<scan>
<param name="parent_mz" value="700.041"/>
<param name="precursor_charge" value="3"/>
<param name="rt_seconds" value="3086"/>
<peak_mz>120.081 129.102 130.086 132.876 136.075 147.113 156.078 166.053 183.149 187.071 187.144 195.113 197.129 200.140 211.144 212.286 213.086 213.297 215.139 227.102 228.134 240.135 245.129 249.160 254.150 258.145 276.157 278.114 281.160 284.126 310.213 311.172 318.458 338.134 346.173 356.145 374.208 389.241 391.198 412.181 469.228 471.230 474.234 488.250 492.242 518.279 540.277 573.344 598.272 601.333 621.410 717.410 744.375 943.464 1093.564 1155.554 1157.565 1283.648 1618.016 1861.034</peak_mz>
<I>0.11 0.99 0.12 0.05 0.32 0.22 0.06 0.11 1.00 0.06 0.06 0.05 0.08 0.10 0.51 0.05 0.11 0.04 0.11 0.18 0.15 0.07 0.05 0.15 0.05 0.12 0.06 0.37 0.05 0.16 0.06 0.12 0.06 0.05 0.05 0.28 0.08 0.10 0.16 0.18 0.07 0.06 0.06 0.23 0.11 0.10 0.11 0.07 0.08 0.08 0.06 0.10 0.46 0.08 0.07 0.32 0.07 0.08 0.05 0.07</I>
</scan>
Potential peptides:
* PLYNITLKPDAQPEELEK (prob. 99%)
Modifications: none
Theoretical neutral mass: 2097.0994 Da
Backbone bonds with an ion: 12 of 17
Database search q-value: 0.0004
Observed mass: 2097.101 Da
Interpreted peaks: 147.113 (y_1), 276.157 (y_2), 389.241 (y_3), 518.279 (y_4), 744.375 (y_6), 943.464 (y_8), 1155.554 (y_10), 1283.648 (y_11), 211.144 (b_2), 374.208 (b_3), 488.250 (b_4), 601.333 (b_5), 129.102 (y_1-H2O), 130.086 (y_1-NH3), 258.145 (y_2-H2O), 471.230 (b_4-NH3), 183.149 (a_2), 573.344 (a_5), 187.071 (internal DA), 187.144 (internal IT-CO), 197.129 (internal IT-H2O), 200.140 (internal NI-CO), 213.086 (internal PD), 215.139 (internal IT), 227.102 (internal PE), 228.134 (internal NI), 278.114 (internal YN), 284.126 (internal PDA), 338.134 (internal PEE-H2O), 356.145 (internal PEE), 391.198 (internal LYN), 412.181 (internal PDAQ), 469.228 (internal PEEL), 492.242 (internal YNIT), 598.272 (internal PEELE), 136.075 (imm(Y))

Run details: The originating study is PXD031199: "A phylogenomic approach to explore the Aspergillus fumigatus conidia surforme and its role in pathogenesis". The sample: material: conidial surface peptides (trypsin shaving); medium: potato dextrose agar. Enzyme: trypsin. Recorded on Q Exactive HF.